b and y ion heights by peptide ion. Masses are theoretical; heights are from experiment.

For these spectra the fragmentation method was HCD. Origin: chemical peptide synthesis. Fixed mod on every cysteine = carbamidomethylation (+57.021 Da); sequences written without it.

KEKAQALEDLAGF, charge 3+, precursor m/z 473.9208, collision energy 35
[166.0863,100] y1
[223.1077,61] y2
[258.1448,1] b2
[294.1448,4] y3
[328.6899,1] b6++
[385.2320,4] b7++
[386.2398,2] b3
[407.2289,1] y4
[449.7533,4] b8++
[457.2769,2] b4
[507.2667,39] b9++
[563.8088,4] b10++
[585.3355,5] b5
[599.3273,1] b11++
[627.8381,1] b12++
[656.3726,6] b6
[769.4567,4] b7
[898.4993,2] b8
[1013.5262,8] b9
[1126.6102,1] b10

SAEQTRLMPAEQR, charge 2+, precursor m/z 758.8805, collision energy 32
[159.0764,4] b2
[175.1190,33] y1
[288.1190,4] b3
[303.1775,100] y2
[416.1776,3] b4
[517.2253,2] b5
[551.2953,4] y9++
[600.3100,52] y5
[615.3246,37] y10++
[673.3264,13] b6
[715.3644,4] y12++
[731.3505,23] y6
[786.4105,11] b7
[844.4346,25] y7
[917.4509,48] b8
[1085.5408,18] b10
[1214.5834,86] b11
[1342.6420,18] b12

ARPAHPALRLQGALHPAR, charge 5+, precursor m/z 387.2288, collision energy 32
[172.1080,29] y3++
[175.1190,38] y1
[228.1455,10] b2
[240.6375,10] y4++
[241.1416,4] y7+++
[246.1561,26] y2
[267.1508,9] b5++
[325.1983,7] b3
[343.2088,100] y3
[396.2354,28] b4
[411.2509,4] y11+++
[423.5827,5] b12+++
[434.9300,13] y12+++
[447.2617,9] b13+++
[467.2809,11] y13+++
[480.2677,15] y4
[533.2943,30] b5
[593.3518,4] y5
[616.3727,8] y11++
[634.8704,13] b12++
[651.8913,19] y12++
[670.3889,25] b13++
[721.4104,4] y7
[726.9310,6] b14++

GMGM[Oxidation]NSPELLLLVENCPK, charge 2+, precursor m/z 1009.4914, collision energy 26
[147.1128,1] y1
[189.0692,1] b2
[244.1656,21] y2
[246.0907,9] b3
[393.1261,19] b4
[404.1962,12] y3
[507.1690,9] b5
[518.2391,19] y4
[594.2010,46] b6
[647.2817,71] y5
[691.2538,1] b7
[712.8945,5] y12++
[746.3502,59] y6
[820.2964,6] b8
[859.4342,65] y7
[886.9497,3] y15++
[915.4604,16] y16++
[933.3805,15] b9
[972.5182,64] y8
[1046.4645,20] b10
[1085.6023,44] y9
[1159.5486,17] b11
[1198.6864,15] y10
[1272.6327,10] b12
[1327.7290,5] y11
[1371.7010,11] b13
[1424.7817,100] y12
[1500.7437,2] b14
[1511.8138,16] y13
[1625.8567,9] y14

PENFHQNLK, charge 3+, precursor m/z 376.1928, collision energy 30
[147.1128,100] y1
[227.1026,35] b2
[260.1969,14] y2
[313.1401,12] b5++
[320.1823,29] y5++
[341.1456,34] b3
[374.2398,14] y3
[377.1694,40] b6++
[393.7165,16] y6++
[434.1908,37] b7++
[450.7379,23] y7++
[488.2140,19] b4
[502.2984,38] y4
[515.2593,32] y8++
[625.2729,21] b5
[639.3573,29] y5
[753.3315,13] b6
[786.4257,12] y6
[867.3744,14] b7

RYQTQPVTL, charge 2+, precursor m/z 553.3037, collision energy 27
[132.1019,7] y1
[233.1496,48] y2
[339.1719,10] b5++
[387.6983,9] b6++
[429.2708,18] y4
[437.2325,4] b7++
[448.2303,5] b3
[487.7563,18] b8++
[549.2780,4] b4
[677.3365,100] b5
[873.4577,59] b7
[974.5054,10] b8

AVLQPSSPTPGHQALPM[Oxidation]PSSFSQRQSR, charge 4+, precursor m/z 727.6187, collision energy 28
[171.1128,27] b2
[175.1190,9] y1
[284.1969,19] b3
[412.2554,6] b4
[475.2297,4] y12+++
[586.8066,2] b12++
[590.2969,7] y10++
[676.3340,21] y18+++
[710.0166,2] y19+++
[712.3410,24] y12++
[742.3675,11] y20+++
[768.8830,5] y13++
[771.3782,12] y21+++
[800.3889,8] y22+++
[804.4016,11] y14++
[832.7398,100] y23+++
[868.4308,7] y15++
[875.4260,3] y24+++
[908.4697,2] y7
[936.9603,2] y16++
[965.4711,4] y17++
[1013.9974,13] y18++
[1035.5470,3] b11
[1113.0476,6] y20++
[1200.0797,3] y22++
[1248.6061,2] y23++

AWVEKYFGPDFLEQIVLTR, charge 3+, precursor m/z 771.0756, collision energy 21
[175.1190,11] y1
[276.1666,27] y2
[365.2345,20] y6++
[389.2507,53] y3
[429.7558,8] y7++
[488.3191,100] y4
[597.2849,12] b10++
[601.4032,46] y5
[665.8719,20] y11++
[670.8192,27] b11++
[694.3826,10] y12++
[727.3611,27] b12++
[729.4617,65] y6
[791.8824,25] b13++
[855.9117,53] b14++
[858.5043,73] y7
[912.4538,21] b15++
[961.9880,15] b16++
[971.5884,20] y8
[981.4828,18] b8
[1387.7579,10] y12